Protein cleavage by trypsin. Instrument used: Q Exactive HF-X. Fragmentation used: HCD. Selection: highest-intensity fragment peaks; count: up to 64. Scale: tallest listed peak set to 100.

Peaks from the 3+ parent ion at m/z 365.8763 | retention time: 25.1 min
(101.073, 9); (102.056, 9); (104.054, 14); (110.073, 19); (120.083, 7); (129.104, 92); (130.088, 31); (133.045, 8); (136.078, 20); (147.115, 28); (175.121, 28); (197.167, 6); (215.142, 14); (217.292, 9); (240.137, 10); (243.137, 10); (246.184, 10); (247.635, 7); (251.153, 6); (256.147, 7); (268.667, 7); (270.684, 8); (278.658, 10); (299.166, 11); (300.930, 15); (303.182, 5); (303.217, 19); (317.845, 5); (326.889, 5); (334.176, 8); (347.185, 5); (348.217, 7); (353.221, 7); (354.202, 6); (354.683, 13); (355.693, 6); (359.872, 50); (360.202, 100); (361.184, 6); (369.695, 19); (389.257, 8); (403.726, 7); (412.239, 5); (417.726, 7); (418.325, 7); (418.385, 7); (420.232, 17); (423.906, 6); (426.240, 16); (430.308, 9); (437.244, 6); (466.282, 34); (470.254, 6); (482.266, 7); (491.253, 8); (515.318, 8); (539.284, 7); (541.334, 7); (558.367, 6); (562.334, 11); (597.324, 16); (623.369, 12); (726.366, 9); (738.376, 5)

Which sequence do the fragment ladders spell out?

The 3+ precursor ion, m/z 365.8763, has neutral mass 1094.607 Da.

y series, reading in from the C-terminus, initial value water plus a proton (19.018):
y1 175.121: +156.103 = R
y2 303.217: +128.096 = K
y3 466.282: +163.065 = Y
y4 597.324: +131.042 = M
y5 726.366: +129.042 = E
Mass difference, last y ion to MH+: 369.25 = a gap that this step does not resolve

Reading, N- to C-terminus: {369.25}EMYKR (unresolved stretches are given as masses).

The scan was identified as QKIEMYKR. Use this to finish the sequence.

369.25 Da is QKI, whose residues add up to 369.238.
Total: 1094.591 Da calculated, 1094.607 Da from the precursor.

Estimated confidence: 99%
What each peak is:
101.073  a1
102.056  immonium E
104.054  immonium M
136.078  immonium Y
175.121  y1
215.142  int. IE-28
240.137  b2-17
243.137  int. IE
299.166  y4(2+)
303.217  y2
353.221  b3-17
354.683  y5-18(2+)
359.872  precursor-18(3+)
360.202  precursor-17(3+)
420.232  y6(2+)
466.282  y3
482.266  b4-17
597.324  y4
726.366  y5